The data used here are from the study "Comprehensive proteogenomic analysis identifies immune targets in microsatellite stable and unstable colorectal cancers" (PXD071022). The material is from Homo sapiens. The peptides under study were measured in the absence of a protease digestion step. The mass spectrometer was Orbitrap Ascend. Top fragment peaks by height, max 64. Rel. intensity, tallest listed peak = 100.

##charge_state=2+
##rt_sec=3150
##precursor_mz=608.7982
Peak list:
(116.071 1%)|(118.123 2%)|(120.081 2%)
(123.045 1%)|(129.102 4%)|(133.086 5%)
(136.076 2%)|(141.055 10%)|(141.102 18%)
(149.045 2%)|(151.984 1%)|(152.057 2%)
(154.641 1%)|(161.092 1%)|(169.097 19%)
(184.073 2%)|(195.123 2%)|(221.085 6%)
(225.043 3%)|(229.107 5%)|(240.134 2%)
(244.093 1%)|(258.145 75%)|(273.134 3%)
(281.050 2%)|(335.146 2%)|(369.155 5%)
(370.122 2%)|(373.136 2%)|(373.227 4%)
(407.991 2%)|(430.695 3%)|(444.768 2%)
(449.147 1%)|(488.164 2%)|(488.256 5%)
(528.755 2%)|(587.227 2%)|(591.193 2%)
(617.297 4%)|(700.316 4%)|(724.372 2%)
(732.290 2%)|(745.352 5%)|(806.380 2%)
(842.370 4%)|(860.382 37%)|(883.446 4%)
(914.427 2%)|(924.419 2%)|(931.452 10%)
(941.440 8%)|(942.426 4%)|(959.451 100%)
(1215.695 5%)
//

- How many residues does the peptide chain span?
  Length: 11 residues.

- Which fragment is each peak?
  {"161.092": "y2 +AA", "258.145": "y3 +P", "373.227": "b3 +KML", "488.256": "b4 +D", "617.297": "b5 +E", "745.352": "b6 +Q", "860.382": "b7 +D", "430.695": "b7^2", "959.451": "b8 +V", "528.755": "b9^2 +P", "240.134": "y3-18", "842.370": "b7-18", "941.440": "b8-18", "942.426": "b8-17", "931.452": "a8", "141.102": "internal-PA-28", "169.097": "internal-PA", "244.093": "internal-QD", "373.136": "internal-DEQ", "488.164": "internal-DEQD"}

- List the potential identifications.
  KMLDEQDVPAA
ID confidence: confident

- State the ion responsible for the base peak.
  m/z 959.451 is due to b8, that is, the first 8 residues (KMLDEQDV), charge 1+.

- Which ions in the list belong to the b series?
  b3, b4, b5, b6, b7, b8 and b9.

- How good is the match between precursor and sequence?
  Taking 608.7975 as the calculated m/z, the error equals +1.1 ppm.

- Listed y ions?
  y2 and y3.